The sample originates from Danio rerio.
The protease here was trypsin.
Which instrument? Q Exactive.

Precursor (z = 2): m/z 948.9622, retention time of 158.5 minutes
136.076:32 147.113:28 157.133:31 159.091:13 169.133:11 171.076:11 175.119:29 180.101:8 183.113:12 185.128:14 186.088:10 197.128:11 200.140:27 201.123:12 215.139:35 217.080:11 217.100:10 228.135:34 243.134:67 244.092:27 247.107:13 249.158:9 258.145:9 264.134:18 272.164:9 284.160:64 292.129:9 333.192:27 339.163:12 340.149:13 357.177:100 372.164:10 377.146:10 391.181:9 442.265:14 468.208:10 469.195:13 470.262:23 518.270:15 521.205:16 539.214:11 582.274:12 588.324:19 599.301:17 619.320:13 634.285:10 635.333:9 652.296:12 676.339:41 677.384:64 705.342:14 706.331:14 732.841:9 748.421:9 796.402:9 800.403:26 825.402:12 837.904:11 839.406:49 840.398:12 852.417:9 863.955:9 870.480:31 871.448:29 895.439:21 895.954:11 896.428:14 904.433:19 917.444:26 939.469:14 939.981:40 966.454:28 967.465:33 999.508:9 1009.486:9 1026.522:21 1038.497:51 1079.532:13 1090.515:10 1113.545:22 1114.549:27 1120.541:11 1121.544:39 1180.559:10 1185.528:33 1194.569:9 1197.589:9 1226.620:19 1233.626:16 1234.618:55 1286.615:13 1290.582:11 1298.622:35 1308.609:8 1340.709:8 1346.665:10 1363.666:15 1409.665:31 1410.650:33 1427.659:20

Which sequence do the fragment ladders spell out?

Precursor: m/z 948.9622; charge: 2+; neutral mass: 1895.910 Da.

y series, C-terminal end first, starting from the mass of water plus a proton (19.018):
y1 147.113: +128.095 = K
y2 333.192: +186.079 = W
y4 518.270: +185.078 = maybe A + N, or G + Q; order not shown
y5 619.320: +101.050 = T
y6 676.339: +57.019 = G
y7 839.406: +163.067 = Y
y8 967.465: +128.059 = Q
y9 1038.497: +71.032 = A
y10 1185.528: +147.031 = M(+15.99)
y11 1298.622: +113.094 = L/I
y12 1427.659: +129.037 = E
What remains between the final y ion and the whole peptide (MH+)? 469.26 = an open gap

Take a proton (1.007) as the start and read the b series from the N-terminus:
b2 243.134: +242.127 = maybe E + L/I, or K + N; order not shown
b3 357.177: +114.043 = N
b4 470.262: +113.085 = L/I
b5 599.301: +129.039 = E

The steps fix [242.127 Da]NLELM[+15.9949]AQYGT[185.078 Da]WK, where a mass stands for residues that they leave open. Leu and Ile weigh the same, so both are written L.

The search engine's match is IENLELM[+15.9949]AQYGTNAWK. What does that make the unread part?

- IE: calculated 242.127, observed 242.127
- NA: calculated 185.080, observed 185.078
Its calculated mass is 1895.909 Da, and the precursor gives 1895.910.

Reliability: high, 99%
Labelled peaks: immonium Y 136.08, y1+ 147.11, immonium W 159.09, a2+ 215.14, b2+ 243.13, y2+ 333.19, b3-H2O+ 339.16, b3-NH3+ 340.15, b3+ 357.18, internal NAW 372.16, a4+ 442.27, b4+ 470.26, y4+ 518.27, b5-NH3+ 582.27, b5+ 599.30, y5+ 619.32, y6+ 676.34, y7+ 839.41, y8+ 967.47, y9+ 1038.50, y10+ 1185.53, y11-CH4SO+ 1234.62, y11+ 1298.62, y12-CH4SO+ 1363.67, y12-H2O+ 1409.67, y12-NH3+ 1410.65, y12+ 1427.66
Probably mixed in: ATFNDILDQEIGTSDKK/2 at m/z 947.98, with y6+ 635.33, y7+ 748.42, y10+ 1120.54, y11+ 1233.63